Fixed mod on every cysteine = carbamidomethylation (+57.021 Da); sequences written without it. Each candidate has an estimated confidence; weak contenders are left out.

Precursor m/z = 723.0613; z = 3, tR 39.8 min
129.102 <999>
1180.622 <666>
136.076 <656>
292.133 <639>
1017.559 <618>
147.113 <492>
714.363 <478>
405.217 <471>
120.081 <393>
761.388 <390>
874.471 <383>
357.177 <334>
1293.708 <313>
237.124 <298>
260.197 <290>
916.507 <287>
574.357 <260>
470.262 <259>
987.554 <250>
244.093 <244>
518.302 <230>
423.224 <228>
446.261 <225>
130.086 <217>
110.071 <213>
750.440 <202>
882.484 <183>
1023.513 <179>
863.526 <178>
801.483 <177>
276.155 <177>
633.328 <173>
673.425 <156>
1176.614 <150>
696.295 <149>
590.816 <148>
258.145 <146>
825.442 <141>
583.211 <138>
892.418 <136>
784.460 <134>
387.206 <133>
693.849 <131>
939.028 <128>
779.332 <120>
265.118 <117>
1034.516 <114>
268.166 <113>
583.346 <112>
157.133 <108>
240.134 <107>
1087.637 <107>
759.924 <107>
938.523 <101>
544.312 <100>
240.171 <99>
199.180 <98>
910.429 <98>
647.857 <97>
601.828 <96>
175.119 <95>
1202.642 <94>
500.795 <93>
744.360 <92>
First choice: M(diox)KLIDQLLYTDQVKGEIK (90%)
Matched intensity: 67%; Cleavages seen: 15 of 17; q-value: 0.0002; Protein: Signal peptide peptidase SppA (sppA, A0A2M8MAL7); Neutral mass: 2166.162 Da; Stretches of unproven order: M1-K2, G15-E16
Ion assignments: 129.102 (y1-H2O), 130.086 (y1-NH3), 136.076 (imm. Y), 147.113 (y1), 237.124 (int. YT-CO), 244.093 (int. DQ), 260.197 (y2), 265.118 (int. YT), 292.133 (b2), 357.177 (int. IDQ), 387.206 (b3-H2O), 405.217 (b3), 446.261 (y4), 470.262 (int. LIDQ), 518.302 (b4), 574.357 (y5), 590.816 (y10^2+), 633.328 (b5), 673.425 (y6), 744.360 (b6-NH3), 761.388 (b6), 784.460 (y7-NH3), 801.483 (y7), 825.442 (y14^2+), 874.471 (b7), 916.507 (y8), 938.523 (y16^2+), 939.028 (y16^2+ iso1), 987.554 (b8), 1017.559 (y9), 1180.622 (y10), 1293.708 (y11)

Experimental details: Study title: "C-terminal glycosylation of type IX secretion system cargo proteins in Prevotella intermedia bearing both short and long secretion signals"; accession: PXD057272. The sample material stems from Prevotella intermedia ATCC 25611 = DSM 20706. Experimental condition: strain: ATCC 25611; medium: brain-heart infusion and tryptic soy broth with hemin, vitamin K and cysteine; time: 24 h growth. Proteolysis: trypsin. Instrument: Orbitrap Fusion Lumos.